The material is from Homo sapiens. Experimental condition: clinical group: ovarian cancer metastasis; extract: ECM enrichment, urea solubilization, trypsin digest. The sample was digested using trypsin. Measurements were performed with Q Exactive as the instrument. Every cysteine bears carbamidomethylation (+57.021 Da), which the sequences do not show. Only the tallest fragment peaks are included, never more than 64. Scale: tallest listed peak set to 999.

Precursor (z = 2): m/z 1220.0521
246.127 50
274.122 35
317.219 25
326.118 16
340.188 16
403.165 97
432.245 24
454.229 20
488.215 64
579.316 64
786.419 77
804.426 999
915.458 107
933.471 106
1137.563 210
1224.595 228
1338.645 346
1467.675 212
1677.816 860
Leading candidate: CIEMGGNPLENSGFEPGAFDGLK
Assignment confidence: 0.99
Molecular formula: C105H159N27O36S2
Precursor mass error: +0.6 ppm
Matched intensity: 100%
Cleavages seen: 12 of 22
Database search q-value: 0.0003
Species: Homo sapiens
Observed mass: 2438.090 Da
Termini: one end was not made by the enzyme
Order not shown by the fragments: C1-I2, M4-N7, P8-L9, G13-F14, P16-A18, G21-K23
Explained peaks: 317.219 = y3, 432.245 = y4, 579.316 = y5, 804.426 = y8, 933.471 = y9, 1137.563 = y11, 1224.595 = y12, 1338.645 = y13, 1467.675 = y14, 1677.816 = y16, 274.122 = b2, 403.165 = b3, 786.419 = y8-H2O, 915.458 = y9-H2O, 246.127 = a2, 340.188 = PLE internal, 454.229 = NPLE internal, 488.215 = PGAFD internal